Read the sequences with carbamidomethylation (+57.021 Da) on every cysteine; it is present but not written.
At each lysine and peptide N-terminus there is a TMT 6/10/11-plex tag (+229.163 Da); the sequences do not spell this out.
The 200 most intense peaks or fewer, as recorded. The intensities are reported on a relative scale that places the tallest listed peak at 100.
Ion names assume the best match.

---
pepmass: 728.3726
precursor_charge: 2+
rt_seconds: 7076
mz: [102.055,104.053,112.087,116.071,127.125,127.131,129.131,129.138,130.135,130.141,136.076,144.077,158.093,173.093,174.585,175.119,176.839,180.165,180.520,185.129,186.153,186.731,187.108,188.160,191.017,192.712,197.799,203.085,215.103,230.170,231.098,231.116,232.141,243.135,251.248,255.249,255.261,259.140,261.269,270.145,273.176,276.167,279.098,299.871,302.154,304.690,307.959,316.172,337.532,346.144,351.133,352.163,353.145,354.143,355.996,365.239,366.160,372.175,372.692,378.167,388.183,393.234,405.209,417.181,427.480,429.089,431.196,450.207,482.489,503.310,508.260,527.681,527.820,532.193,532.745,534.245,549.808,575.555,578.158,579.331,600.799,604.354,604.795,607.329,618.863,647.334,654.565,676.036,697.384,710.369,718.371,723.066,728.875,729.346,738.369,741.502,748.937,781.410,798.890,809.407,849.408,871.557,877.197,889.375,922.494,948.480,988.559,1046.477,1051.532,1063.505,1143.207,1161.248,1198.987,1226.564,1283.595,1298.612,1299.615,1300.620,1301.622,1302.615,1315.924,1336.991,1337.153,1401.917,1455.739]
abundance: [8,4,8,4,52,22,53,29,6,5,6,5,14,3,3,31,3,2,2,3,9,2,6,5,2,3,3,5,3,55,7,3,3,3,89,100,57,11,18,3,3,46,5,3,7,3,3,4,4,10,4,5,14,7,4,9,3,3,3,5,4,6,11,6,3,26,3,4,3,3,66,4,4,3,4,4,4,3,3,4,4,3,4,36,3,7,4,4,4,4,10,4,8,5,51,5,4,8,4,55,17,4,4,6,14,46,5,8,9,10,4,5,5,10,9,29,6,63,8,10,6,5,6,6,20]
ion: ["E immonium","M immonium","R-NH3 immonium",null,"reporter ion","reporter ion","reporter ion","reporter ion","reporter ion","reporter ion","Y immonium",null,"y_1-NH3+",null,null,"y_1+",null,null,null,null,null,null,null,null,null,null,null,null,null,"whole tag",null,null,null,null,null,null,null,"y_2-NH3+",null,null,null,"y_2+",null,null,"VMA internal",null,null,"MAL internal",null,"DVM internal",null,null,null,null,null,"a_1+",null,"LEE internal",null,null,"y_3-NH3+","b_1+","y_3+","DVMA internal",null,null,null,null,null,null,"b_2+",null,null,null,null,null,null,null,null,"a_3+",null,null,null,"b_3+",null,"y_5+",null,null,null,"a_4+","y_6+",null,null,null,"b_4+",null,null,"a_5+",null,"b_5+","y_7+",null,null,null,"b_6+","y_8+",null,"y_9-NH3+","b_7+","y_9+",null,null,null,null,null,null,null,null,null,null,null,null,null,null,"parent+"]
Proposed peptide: YDVMALEETR (confident, 99%)
Molecular formula: C60[13C]4H103N14[15N]O21S
Monoisotopic mass: 1454.7278 Da
Precursor error: +1.9 ppm
Backbone bonds with an ion: 9 of 9
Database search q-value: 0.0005
Order taken from the database: none

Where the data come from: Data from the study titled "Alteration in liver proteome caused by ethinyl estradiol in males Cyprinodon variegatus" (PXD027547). Source organism: Cyprinodon variegatus. Conditions of this sample: run type: fraction series; material: liver; sex: male; TMT mix: 5 ethinyl estradiol 100 ng/L pools and 5 solvent control (DMSO) pools; time: 7 days exposure. Digestion: trypsin. The instrument was LTQ Orbitrap Elite.